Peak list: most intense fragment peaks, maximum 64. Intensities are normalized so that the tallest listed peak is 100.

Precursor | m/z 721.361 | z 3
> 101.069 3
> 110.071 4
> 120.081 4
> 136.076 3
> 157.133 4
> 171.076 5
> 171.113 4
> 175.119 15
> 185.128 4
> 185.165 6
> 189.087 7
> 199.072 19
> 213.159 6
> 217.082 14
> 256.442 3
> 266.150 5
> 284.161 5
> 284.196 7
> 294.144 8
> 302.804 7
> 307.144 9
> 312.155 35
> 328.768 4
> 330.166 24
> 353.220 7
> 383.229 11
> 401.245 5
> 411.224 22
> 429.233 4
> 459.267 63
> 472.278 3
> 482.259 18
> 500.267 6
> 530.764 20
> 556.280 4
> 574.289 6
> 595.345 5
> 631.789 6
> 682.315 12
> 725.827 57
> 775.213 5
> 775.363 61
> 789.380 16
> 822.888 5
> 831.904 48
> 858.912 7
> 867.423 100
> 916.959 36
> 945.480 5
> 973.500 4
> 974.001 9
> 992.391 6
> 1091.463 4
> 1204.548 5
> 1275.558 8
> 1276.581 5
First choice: ESLVALVSTSDRDSGAN(deam)GQVR
Reliability: 98%
Also possible: none
Mods: deamidation on N17; Chemical formula: C87H148N28O36; Calculated mass: 2161.0611 Da; Intensity explained: 84%; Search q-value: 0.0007; Precursor neutral mass: 2161.061 Da
Peak labels:
> 101.069 3 (imm. Q)
> 110.071 4 (?)
> 120.081 4 (?)
> 136.076 3 (?)
> 157.133 4 (int(AL-CO))
> 171.076 5 (?)
> 171.113 4 (int(VA))
> 175.119 15 (y1)
> 185.128 4 (int(AL))
> 185.165 6 (int(LV-CO))
> 189.087 7 (a2)
> 199.072 19 (b2-H2O)
> 213.159 6 (int(LV))
> 217.082 14 (b2)
> 256.442 3 (?)
> 266.150 5 (?)
> 284.161 5 (?)
> 284.196 7 (int(LVA))
> 294.144 8 (?)
> 302.804 7 (?)
> 307.144 9 (?)
> 312.155 35 (b3-H2O)
> 328.768 4 (?)
> 330.166 24 (b3)
> 353.220 7 (?)
> 383.229 11 (?)
> 401.245 5 (?)
> 411.224 22 (b4-H2O)
> 429.233 4 (b4)
> 459.267 63 (y4)
> 472.278 3 (a5)
> 482.259 18 (b5-H2O)
> 500.267 6 (b5)
> 530.764 20 (y10(2+))
> 556.280 4 (?)
> 574.289 6 (y5)
> 595.345 5 (b6-H2O)
> 631.789 6 (y12(2+))
> 682.315 12 (y13(2+))
> 725.827 57 (y14(2+))
> 775.213 5 (?)
> 775.363 61 (y15(2+))
> 789.380 16 (y8)
> 822.888 5 (?)
> 831.904 48 (y16(2+))
> 858.912 7 (y17-NH3(2+))
> 867.423 100 (y17(2+))
> 916.959 36 (y18(2+))
> 945.480 5 (?)
> 973.500 4 (y19(2+))
> 974.001 9 (y19(2+) iso1)
> 992.391 6 (?)
> 1091.463 4 (?)
> 1204.548 5 (?)
> 1275.558 8 (?)
> 1276.581 5 (?)

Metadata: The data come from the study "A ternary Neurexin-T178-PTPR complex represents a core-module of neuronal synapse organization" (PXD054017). Organisms in this study: Mus musculus and Rattus norvegicus. Recorded for this sample: genotype: T178B knockdown (shRNA); treatment: affinity purification with anti-PTPRS; method: Q Exactive HF-X, HCD top25. Enzymatic digestion was performed using trypsin.